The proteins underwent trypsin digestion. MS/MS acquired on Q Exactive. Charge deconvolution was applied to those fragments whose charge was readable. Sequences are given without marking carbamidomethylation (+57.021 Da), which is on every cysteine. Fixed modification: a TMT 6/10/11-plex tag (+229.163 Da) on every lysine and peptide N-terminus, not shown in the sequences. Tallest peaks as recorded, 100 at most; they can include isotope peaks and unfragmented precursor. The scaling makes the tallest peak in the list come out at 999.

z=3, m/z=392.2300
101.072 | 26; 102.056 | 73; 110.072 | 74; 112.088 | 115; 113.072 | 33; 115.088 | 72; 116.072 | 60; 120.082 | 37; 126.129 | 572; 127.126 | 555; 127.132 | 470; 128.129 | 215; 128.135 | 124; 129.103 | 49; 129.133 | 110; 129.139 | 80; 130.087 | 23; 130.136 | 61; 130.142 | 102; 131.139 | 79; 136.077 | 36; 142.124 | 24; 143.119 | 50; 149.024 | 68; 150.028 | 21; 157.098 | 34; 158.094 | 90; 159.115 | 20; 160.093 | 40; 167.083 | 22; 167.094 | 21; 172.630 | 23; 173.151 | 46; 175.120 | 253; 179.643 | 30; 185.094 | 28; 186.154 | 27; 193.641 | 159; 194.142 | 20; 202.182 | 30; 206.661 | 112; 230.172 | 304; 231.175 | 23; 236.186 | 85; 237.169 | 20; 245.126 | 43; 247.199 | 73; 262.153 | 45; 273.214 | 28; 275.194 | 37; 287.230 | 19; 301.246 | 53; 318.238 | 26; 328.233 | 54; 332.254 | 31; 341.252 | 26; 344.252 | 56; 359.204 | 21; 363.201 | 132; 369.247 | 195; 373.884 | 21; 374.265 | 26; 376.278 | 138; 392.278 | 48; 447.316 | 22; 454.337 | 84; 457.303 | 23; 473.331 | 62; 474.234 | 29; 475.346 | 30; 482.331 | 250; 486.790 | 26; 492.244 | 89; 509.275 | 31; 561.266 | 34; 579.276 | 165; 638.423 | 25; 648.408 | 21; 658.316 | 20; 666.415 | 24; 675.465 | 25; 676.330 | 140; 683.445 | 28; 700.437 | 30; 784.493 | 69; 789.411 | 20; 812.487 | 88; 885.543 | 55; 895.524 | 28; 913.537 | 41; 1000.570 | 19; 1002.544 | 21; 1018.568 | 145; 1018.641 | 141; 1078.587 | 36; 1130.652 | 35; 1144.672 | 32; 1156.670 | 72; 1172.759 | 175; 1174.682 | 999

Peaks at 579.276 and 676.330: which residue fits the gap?
Difference 97.054, in line with proline (P) (residue mass 97.053).

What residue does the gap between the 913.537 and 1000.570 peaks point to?
The spacing comes out at 87.033. That corresponds to serine (S), residue mass 87.032.

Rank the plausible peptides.
RLPSETSR
P(correct): 99%

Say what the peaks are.
175.12 -> y1, 262.15 -> y2, 363.20 -> y3, 492.24 -> y4, 579.28 -> y5, 676.33 -> y6, 789.41 -> y7, 193.64 -> b1++, 683.45 -> b4, 812.49 -> b5, 913.54 -> b6, 1000.57 -> b7, 158.09 -> y1-NH3, 245.13 -> y2-NH3, 474.23 -> y4-H2O, 561.27 -> y5-H2O, 658.32 -> y6-H2O, 482.33 -> b2-NH3, 666.42 -> b4-NH3, 895.52 -> b6-H2O, 784.49 -> a5, 885.54 -> a6, 1174.68 -> p, 102.06 -> Imm-E, 112.09 -> Imm-R-NH3, 230.17 -> tag ion, 126.13 -> tag reporter, 127.13 -> tag reporter, 127.13 -> tag reporter, 128.13 -> tag reporter, 128.14 -> tag reporter, 129.13 -> tag reporter, 129.14 -> tag reporter, 130.14 -> tag reporter, 130.14 -> tag reporter, 131.14 -> tag reporter, 194.14 -> b1++ isotope, 231.18 -> tag ion isotope

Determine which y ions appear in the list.
y1, y2, y3, y4, y5, y6 and y7.

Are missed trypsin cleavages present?
The count is 1, after R1.